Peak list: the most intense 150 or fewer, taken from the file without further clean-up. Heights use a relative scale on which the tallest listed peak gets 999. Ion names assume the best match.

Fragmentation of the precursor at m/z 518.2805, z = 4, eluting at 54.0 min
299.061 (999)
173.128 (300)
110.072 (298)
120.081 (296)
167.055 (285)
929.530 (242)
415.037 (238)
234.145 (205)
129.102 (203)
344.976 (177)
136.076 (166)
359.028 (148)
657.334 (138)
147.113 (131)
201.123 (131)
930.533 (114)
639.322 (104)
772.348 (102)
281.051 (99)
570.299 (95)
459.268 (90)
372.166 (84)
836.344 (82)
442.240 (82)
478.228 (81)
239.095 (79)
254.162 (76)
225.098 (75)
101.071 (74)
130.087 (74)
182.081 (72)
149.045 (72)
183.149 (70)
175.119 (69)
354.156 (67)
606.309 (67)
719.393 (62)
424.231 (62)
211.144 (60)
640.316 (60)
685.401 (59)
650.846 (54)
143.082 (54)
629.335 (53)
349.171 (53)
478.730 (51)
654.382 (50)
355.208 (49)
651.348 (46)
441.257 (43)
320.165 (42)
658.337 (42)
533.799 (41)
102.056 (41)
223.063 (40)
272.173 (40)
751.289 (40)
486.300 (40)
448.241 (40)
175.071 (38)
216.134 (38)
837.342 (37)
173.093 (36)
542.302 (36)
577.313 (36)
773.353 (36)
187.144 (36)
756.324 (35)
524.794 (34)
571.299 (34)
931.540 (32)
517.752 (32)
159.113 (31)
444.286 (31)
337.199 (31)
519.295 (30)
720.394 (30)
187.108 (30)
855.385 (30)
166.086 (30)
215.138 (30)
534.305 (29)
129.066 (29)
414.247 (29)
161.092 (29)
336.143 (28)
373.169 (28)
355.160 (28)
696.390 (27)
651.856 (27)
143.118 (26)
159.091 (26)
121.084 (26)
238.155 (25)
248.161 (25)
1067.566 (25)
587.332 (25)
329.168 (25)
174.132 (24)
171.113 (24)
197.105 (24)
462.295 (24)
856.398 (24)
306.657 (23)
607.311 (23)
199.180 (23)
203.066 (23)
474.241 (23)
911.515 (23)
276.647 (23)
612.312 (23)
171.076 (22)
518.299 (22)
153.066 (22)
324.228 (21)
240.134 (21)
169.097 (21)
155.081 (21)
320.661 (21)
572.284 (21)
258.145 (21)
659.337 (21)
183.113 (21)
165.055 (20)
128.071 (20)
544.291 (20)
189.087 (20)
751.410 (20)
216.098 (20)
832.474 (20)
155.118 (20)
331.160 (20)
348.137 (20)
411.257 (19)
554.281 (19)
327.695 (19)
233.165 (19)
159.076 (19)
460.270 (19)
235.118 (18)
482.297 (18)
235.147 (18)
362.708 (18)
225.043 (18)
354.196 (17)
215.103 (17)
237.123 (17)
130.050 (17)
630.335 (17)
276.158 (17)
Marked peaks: y1 147.113; y2 234.145; y3 349.171; y4 448.241; y6 606.309; y7 719.393; y8 832.474; y9 929.530; y10^2 533.799; y11^2 577.313; y12^2 650.846; b2 254.162; b3 355.208; b4 442.240; b5 570.299; b6 657.334; b6^2 329.168; y1-18 129.102; y1-17 130.087; y2-18 216.134; y3-18 331.160; y3-18^2 166.086; y9-18 911.515; y10-18^2 524.794; b3-18 337.199; b4-18 424.231; b5-18^2 276.647; b6-18 639.322; b6-18^2 320.165; a4 414.247; a5 542.302; a6 629.335; int SAV-18 240.134; int SAV 258.145; int PIL 324.228; int FSH-18 354.156; int FSH 372.166; int SAVD 373.169; int PILS 411.257; int PILSA 482.297; imm. Q 101.071; imm. H 110.072; imm. F 120.081; imm. F iso1 121.084; y2 iso1 235.147; int FSH-18 iso1 355.160; y10^2 iso1 534.305; b5 iso1 571.299; y6 iso1 607.311; a6 iso1 630.335; y12^2 iso1 651.348; b6 iso1 658.337; b6 iso2 659.337; y7 iso1 720.394; y9 iso1 930.533; y9 iso2 931.540
Peptide: RPTSQSIFSHPILSAVDSK
Conf.: confident, 99%
Modified residues: none | Elemental formula: C91H148N26O29 | Error: +1.1 ppm | From protein: Wee1-like protein kinase (Wee1, P54350) | Neutral mass: 2069.093 Da

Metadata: Taxonomy: Drosophila melanogaster. Enzyme: trypsin. How were the spectra acquired? On Q Exactive, using HCD.